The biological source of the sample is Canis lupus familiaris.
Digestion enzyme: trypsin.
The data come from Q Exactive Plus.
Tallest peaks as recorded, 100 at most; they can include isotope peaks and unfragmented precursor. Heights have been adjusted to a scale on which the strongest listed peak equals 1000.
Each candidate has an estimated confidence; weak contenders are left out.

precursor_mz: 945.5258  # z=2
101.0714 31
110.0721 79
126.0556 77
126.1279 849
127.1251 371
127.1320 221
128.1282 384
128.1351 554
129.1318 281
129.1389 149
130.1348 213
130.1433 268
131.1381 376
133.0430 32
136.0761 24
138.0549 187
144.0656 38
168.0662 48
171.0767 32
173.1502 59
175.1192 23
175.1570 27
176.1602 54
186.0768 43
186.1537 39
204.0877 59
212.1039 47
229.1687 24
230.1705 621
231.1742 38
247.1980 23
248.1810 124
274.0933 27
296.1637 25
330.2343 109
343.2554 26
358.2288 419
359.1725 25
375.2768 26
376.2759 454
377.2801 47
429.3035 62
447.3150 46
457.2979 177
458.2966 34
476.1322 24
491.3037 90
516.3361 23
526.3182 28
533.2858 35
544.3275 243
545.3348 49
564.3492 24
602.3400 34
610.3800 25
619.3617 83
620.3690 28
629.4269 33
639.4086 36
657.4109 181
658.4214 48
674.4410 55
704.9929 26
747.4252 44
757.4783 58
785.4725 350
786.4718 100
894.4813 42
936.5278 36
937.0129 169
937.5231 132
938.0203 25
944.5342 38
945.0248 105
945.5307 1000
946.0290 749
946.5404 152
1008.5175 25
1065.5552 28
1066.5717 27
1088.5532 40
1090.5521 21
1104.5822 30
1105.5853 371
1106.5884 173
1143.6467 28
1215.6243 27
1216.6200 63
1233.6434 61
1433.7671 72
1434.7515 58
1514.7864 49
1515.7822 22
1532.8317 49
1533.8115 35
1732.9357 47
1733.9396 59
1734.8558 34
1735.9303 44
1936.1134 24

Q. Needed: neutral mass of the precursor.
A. First m/z − 1.00728, then × 2: 1889.037 Da.

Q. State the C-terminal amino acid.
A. Residue: lysine (K).

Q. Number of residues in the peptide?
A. Length: 12 residues.

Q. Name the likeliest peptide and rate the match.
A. [TMT6plex]-QVSLQPNFQQDK[TMT6plex] (99%)

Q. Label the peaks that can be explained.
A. 101.0714 Q immonium, 126.1279 tag reporter, 127.1251 tag reporter, 127.1320 tag reporter, 128.1282 tag reporter, 128.1351 tag reporter, 129.1318 tag reporter, 129.1389 tag reporter, 130.1348 tag reporter, 130.1433 tag reporter, 131.1381 tag reporter, 212.1039 int. PN, 230.1705 intact tag, 231.1742 intact tag isotope, 330.2343 a1, 358.2288 b1, 359.1725 int. PNF, 376.2759 y1, 377.2801 y1 isotope, 429.3035 a2, 457.2979 b2, 491.3037 y2, 516.3361 a3, 526.3182 b3-H2O, 544.3275 b3, 545.3348 b3 isotope, 602.3400 y3-NH3, 619.3617 y3, 620.3690 y3 isotope, 639.4086 b4-H2O, 657.4109 b4, 747.4252 y4, 757.4783 a5, 785.4725 b5, 786.4718 b5 isotope, 894.4813 y5, 936.5278 precursor-H2O++, 937.0129 precursor-NH3++, 945.5307 precursor++, 946.0290 precursor++ isotope, 1008.5175 y6, 1088.5532 y7-NH3, 1105.5853 y7, 1106.5884 y7 isotope, 1143.6467 b8, 1215.6243 y8-H2O, 1216.6200 y8-NH3, 1233.6434 y8, 1433.7671 y10, 1514.7864 b11, 1515.7822 b11 isotope, 1532.8317 y11